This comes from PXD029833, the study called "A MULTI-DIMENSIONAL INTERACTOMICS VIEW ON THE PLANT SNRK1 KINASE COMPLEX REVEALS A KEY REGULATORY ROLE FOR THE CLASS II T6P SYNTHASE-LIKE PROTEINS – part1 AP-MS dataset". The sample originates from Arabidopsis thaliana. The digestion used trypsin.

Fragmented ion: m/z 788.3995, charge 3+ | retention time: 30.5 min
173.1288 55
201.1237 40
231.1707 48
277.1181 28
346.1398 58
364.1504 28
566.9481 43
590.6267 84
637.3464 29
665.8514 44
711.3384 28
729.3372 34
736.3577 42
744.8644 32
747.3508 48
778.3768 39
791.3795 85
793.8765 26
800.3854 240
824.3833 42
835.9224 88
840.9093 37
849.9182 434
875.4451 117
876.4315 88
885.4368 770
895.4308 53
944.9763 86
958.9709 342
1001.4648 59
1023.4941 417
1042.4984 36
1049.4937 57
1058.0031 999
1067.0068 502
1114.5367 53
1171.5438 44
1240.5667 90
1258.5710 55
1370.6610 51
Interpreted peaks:
| m/z | ion |
|---|---|
| 231.1707 | y2 |
| 744.8644 | y14 2+ |
| 747.3508 | b8 |
| 875.4451 | b9 |
| 1370.6610 | b14 |
| 736.3577 | b15 2+ |
| 800.3854 | b16 2+ |
| 849.9182 | b17 2+ |
| 885.4368 | b18 2+ |
| 958.9709 | b19 2+ |
| 1023.4941 | b20 2+ |
| 1067.0068 | b21 2+ |
| 729.3372 | b8-H2O |
| 1042.4984 | b11-NH3 |
| 791.3795 | b16-H2O 2+ |
| 840.9093 | b17-H2O 2+ |
| 876.4315 | b18-H2O 2+ |
| 1058.0031 | b21-H2O 2+ |
| 1114.5367 | b22-H2O 2+ |
| 173.1288 | internal SL-CO |
| 201.1237 | internal SL |
| 277.1181 | internal FE |
| 346.1398 | internal FES-H2O |
| 364.1504 | internal FES |
Ranked matches:
  LGDSSSSLKPSSSHTQVAFESIV: fairly confident
Modifications: none; Formula: C101H163N27O38; Calculated monoisotopic mass: 2362.1652 Da; Error: +4.8 ppm; Bonds covered: 10 of 22; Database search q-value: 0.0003; Source protein: Probable alpha,alpha-trehalose-phosphate synthase [UDP-forming] 8 (TPS8, Q0WUI9); Protein positions: 834-856; Organism: Arabidopsis thaliana